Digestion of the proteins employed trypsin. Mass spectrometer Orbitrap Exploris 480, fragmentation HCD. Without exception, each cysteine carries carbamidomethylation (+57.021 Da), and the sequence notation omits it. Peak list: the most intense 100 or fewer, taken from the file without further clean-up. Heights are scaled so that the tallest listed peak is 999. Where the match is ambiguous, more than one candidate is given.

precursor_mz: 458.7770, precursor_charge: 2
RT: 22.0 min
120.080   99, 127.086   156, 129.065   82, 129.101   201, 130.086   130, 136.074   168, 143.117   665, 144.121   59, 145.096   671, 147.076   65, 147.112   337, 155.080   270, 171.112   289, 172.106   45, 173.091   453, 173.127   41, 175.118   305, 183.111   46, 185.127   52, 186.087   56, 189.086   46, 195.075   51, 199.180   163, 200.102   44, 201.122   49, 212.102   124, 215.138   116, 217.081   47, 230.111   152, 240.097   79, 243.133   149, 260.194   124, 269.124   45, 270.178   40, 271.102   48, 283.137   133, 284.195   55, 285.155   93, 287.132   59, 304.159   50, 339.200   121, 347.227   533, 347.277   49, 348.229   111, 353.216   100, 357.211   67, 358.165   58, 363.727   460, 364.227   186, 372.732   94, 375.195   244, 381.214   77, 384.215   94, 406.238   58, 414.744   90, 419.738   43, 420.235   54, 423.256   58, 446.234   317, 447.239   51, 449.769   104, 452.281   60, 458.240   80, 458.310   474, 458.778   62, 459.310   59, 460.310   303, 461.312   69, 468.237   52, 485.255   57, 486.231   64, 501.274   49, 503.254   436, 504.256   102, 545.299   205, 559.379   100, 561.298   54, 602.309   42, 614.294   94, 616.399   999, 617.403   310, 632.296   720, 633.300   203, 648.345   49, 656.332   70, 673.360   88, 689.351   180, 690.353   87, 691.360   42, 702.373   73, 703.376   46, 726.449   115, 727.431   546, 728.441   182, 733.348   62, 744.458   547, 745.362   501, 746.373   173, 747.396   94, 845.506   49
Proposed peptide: ATQGVISIK
Match confidence: firm
Mods: none; Chemical formula: C40H73N11O13; Error: +0.6 ppm; Explained intensity: 46%; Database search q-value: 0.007; Neutral mass: 915.539 Da; Stretches of unproven order: V5-I6
Peak annotations: 129.101 is y1-H2O; 130.086 is y1-NH3; 145.096 is a2; 147.112 is y1; 155.080 is b2-H2O; 173.091 is b2; 173.127 is internal-IS-CO; 183.111 is internal-IS-H2O; 186.087 is internal-QG; 201.122 is internal-IS; 212.102 is internal-TQ-H2O; 230.111 is internal-TQ; 260.194 is y2; 269.124 is internal-TQG-H2O; 270.178 is internal-GVI; 283.137 is b3-H2O; 285.155 is internal-QGV; 287.132 is internal-TQG; 347.227 is y3; 348.229 is y3 isotope; 357.211 is internal-GVIS; 363.727 is y7-H2O 2+; 364.227 is y7-H2O 2+ isotope; 372.732 is y7 2+; 414.744 is y8-NH3 2+; 423.256 is y8 2+; 449.769 is precursor-H2O 2+; 559.379 is y5; 616.399 is y6; 617.403 is y6 isotope; 726.449 is y7-H2O; 727.431 is y7-NH3; 728.441 is y7-NH3 isotope; 744.458 is y7; 845.506 is y8